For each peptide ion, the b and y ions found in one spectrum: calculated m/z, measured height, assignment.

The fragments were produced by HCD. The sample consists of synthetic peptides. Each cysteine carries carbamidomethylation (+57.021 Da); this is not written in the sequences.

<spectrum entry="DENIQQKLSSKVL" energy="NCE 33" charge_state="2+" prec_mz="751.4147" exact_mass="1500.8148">
<mz_array>132.102 231.170 245.077 359.120 359.265 428.712 446.297 472.204 485.254 515.816 533.329 572.286 572.358 600.262 629.380 636.333 646.413 685.867 693.901 728.321 774.508 856.416 902.567 969.500 1030.625 1056.532 1143.564 1257.753 1271.659</mz_array>
<intensity_array>2.7 15.8 57.0 100.0 9.1 0.5 5.6 28.1 0.8 1.6 9.4 0.5 2.7 6.4 6.5 4.4 6.2 34.9 3.0 6.3 8.1 2.0 5.7 11.2 8.9 7.3 3.8 1.5 3.1</intensity_array>
<annotation>"y1" "y2" "b2" "b3" "y3" "b7 2+" "y4" "b4" "b8 2+" "y9 2+" "y5" "b10 2+" "y10 2+" "b5" "y11 2+" "b11 2+" "y6" "b12 2+" "y12 2+" "b6" "y7" "b7" "y8" "b8" "y9" "b9" "b10" "y11" "b11"</annotation>
</spectrum>

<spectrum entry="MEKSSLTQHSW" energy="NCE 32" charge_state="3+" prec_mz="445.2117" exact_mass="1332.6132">
<mz_array>205.097 261.090 292.129 389.194 429.188 476.217 537.272 557.247 563.249 601.794 658.294 676.333 771.378 858.410 945.442</mz_array>
<intensity_array>100.0 23.3 49.8 5.8 78.0 11.6 16.0 13.7 20.4 13.4 81.3 13.0 11.5 11.0 27.2</intensity_array>
<annotation>"y1" "b2" "y2" "b7 2+" "y3" "b4" "y9 2+" "y4" "b5" "y10 2+" "y5" "b6" "y6" "y7" "y8"</annotation>
</spectrum>

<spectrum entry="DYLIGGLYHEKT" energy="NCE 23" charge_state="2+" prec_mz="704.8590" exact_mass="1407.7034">
<mz_array>120.066 248.160 279.098 377.203 392.182 452.730 505.266 509.272 514.262 562.287 565.814 619.309 645.330 647.346 677.325 732.393 790.409 847.431 895.456 904.452 1017.536 1032.515 1130.620 1161.557</mz_array>
<intensity_array>1.2 8.6 58.0 7.9 98.3 2.4 21.4 15.4 9.6 6.5 34.7 4.5 8.4 11.6 10.7 5.4 3.5 16.4 2.6 100.0 45.6 6.6 9.6 3.7</intensity_array>
<annotation>"y1" "y2" "b2" "y3" "b3" "y8 2+" "b4" "y9 2+" "y4" "b5" "y10 2+" "b6" "b11 2+" "y11 2+" "y5" "b7" "y6" "y7" "b8" "y8" "y9" "b9" "y10" "b10"</annotation>
</spectrum>

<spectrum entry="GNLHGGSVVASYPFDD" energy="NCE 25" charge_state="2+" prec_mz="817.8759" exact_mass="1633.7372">
<mz_array>396.140 493.193 623.290 656.256 722.358 751.357 814.325 821.426 892.464 979.496 1142.559</mz_array>
<intensity_array>5.8 100.0 3.8 11.2 4.9 4.6 4.9 16.4 18.5 13.7 49.0</intensity_array>
<annotation>"y3" "y4" "b7" "y5" "b8" "b15 2+" "y7" "b9" "b10" "b11" "b12"</annotation>
</spectrum>

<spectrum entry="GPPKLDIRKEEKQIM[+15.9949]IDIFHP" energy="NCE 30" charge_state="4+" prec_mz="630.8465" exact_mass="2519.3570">
<mz_array>116.071 155.081 253.130 565.289 608.340 628.309 638.349 670.035 707.729 714.386 741.393 756.752 757.084 789.435 802.438 1135.122</mz_array>
<intensity_array>62.5 45.7 14.8 38.9 100.0 11.2 93.3 26.9 20.3 9.2 10.8 23.0 59.8 75.4 23.3 22.1</intensity_array>
<annotation>"y1" "b2" "y2" "y9 2+" "b6" "y5" "y15 3+" "b17 3+" "b18 3+" "y17 3+" "y6" "b19 3+" "y18 3+" "y19 3+" "b20 3+" "y18 2+"</annotation>
</spectrum>

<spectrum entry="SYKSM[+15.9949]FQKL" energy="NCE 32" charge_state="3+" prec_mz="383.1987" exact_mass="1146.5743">
<mz_array>132.102 251.103 260.197 379.198 388.255 449.247 466.230 535.324 682.359 769.391</mz_array>
<intensity_array>61.7 8.7 100.0 14.0 13.0 31.4 18.3 24.8 7.2 38.7</intensity_array>
<annotation>"y1" "b2" "y2" "b3" "y3" "y7 2+" "b4" "y4" "y5" "y6"</annotation>
</spectrum>

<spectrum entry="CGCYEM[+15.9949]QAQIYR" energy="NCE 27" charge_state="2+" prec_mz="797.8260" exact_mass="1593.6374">
<mz_array>175.119 218.059 338.182 378.090 451.266 463.232 541.153 579.325 609.285 650.362 670.196 689.300 717.811 778.421 817.231 925.456 945.290 1016.327 1054.499 1144.386 1217.562 1257.470 1377.593 1420.533 1434.614</mz_array>
<intensity_array>33.1 26.2 78.2 100.0 53.6 1.4 10.2 54.2 6.6 51.8 18.4 24.1 4.3 47.2 9.0 62.1 9.6 14.4 75.3 14.1 68.2 11.6 14.8 4.8 5.0</intensity_array>
<annotation>"y1" "b2" "y2" "b3" "y3" "y7 2+" "b4" "y4" "y9 2+" "y5" "b5" "y10 2+" "y11 2+" "y6" "b6" "y7" "b7" "b8" "y8" "b9" "y9" "b10" "y10" "b11" "y11"</annotation>
</spectrum>

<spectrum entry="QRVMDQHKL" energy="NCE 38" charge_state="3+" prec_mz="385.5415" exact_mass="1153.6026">
<mz_array>132.102 260.197 285.167 384.235 397.256 515.276 630.303</mz_array>
<intensity_array>21.9 60.1 100.0 51.4 20.9 26.7 83.1</intensity_array>
<annotation>"y1" "y2" "b2" "b3" "y3" "b4" "b5"</annotation>
</spectrum>

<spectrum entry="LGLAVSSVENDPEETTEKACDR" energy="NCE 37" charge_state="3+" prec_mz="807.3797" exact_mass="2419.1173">
<mz_array>171.113 175.119 284.197 355.234 450.177 521.214 555.248 649.309 668.296 778.351 782.831 879.399 980.447 1109.489 1238.532 1335.584 1450.611 1564.654</mz_array>
<intensity_array>39.1 40.3 53.6 15.8 15.2 35.5 7.7 33.9 64.3 18.4 12.3 16.6 26.3 14.8 9.3 100.0 7.0 11.3</intensity_array>
<annotation>"b2" "y1" "b3" "b4" "y3" "y4" "y9 2+" "y5" "y11 2+" "y6" "y13 2+" "y7" "y8" "y9" "y10" "y11" "y12" "y13"</annotation>
</spectrum>

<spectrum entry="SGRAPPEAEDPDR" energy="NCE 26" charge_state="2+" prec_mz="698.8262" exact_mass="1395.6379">
<mz_array>175.119 301.162 372.199 387.199 502.226 513.230 695.347 702.305 895.427 1010.454 1025.453 1096.491 1222.533</mz_array>
<intensity_array>13.8 2.8 3.9 92.5 3.3 3.0 2.8 6.9 6.6 100.0 9.3 2.3 15.1</intensity_array>
<annotation>"y1" "b3" "b4" "y3" "y4" "y9 2+" "b7" "y6" "b9" "b10" "y9" "y10" "b12"</annotation>
</spectrum>